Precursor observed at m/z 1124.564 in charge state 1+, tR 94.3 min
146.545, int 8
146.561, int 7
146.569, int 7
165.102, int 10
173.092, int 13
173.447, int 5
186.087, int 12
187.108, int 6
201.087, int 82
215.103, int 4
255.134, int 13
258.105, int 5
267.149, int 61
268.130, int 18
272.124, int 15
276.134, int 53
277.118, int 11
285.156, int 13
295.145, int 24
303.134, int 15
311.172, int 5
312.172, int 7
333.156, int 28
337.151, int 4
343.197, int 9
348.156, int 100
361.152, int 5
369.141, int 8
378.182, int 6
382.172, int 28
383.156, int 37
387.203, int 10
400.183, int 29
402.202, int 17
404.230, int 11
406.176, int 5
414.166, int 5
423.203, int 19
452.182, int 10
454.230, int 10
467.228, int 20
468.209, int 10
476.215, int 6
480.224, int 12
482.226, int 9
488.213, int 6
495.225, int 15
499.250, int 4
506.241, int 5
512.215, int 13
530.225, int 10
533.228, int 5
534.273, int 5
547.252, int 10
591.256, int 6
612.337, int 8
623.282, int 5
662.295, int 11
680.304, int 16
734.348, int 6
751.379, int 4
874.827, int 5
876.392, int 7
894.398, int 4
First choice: AEFFQGVDVI [99%]
Bonds covered: 6 of 9
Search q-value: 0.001
Fragment annotation:
201.087  b2+
348.156  b3+
495.225  b4+
623.282  b5+
680.304  b6+
894.398  b8+
612.337  y6-H2O+
662.295  b6-H2O+
876.392  b8-H2O+
173.092  a2+
467.228  a4+
272.124  internal GVD
285.156  internal QGV
333.156  internal FQG
400.183  internal QGVD
423.203  internal FFQ
480.224  internal FFQG

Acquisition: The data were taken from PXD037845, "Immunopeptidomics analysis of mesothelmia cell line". The sample under study is from Homo sapiens. Protease: none. The mass spectrometer was Orbitrap Fusion.